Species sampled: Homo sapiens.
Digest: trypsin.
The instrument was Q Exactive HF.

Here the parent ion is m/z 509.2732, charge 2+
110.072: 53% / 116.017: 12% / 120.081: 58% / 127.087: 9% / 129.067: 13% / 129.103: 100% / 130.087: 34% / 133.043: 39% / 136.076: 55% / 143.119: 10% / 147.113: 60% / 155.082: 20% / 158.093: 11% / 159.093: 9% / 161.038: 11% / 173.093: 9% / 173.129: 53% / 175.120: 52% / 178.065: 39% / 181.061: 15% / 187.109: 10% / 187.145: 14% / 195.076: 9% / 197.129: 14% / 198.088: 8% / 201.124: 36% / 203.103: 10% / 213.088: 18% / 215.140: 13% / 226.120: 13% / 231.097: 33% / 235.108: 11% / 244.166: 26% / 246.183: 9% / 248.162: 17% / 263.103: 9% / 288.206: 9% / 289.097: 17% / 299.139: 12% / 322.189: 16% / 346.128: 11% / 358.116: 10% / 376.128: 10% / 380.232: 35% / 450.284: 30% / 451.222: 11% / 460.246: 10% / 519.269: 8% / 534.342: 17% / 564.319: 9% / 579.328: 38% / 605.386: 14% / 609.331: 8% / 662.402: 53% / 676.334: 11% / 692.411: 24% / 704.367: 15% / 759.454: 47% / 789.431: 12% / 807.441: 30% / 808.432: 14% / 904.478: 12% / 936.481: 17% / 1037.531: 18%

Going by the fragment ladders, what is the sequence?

The 2+ precursor at m/z 509.2732 corresponds to a neutral mass of 1016.532 Da.

With water plus a proton (19.018) as the starting point, the y ladder from the C-terminus reads:
y1 175.120: +156.102 = R
y2 288.206: +113.086 = L/I
y4 534.342: +246.136 = a gap consistent with F + V
y5 605.386: +71.044 = A
y6 662.402: +57.016 = G
y7 759.454: +97.052 = P
Remainder from the last y ion to MH+: 258.09 = a mass that would fit E + E

Partial sequence: [258.09 Da]PGA[246.136 Da]LR. Any L could be I.

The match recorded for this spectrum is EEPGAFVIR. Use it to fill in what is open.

EE accounts for the 258.09 gap (calc. 258.085).
FV accounts for the 246.136 gap (calc. 246.137).
Its calculated mass is 1016.529 Da, and the precursor gives 1016.532.

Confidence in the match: 0.99
Interpreted peaks:
175.120	y1+
288.206	y2+
534.342	y4+
605.386	y5+
662.402	y6+
759.454	y7+
380.232	y7++
158.093	y1-NH3+
231.097	a2+
226.120	internal-PGA
120.081	immonium F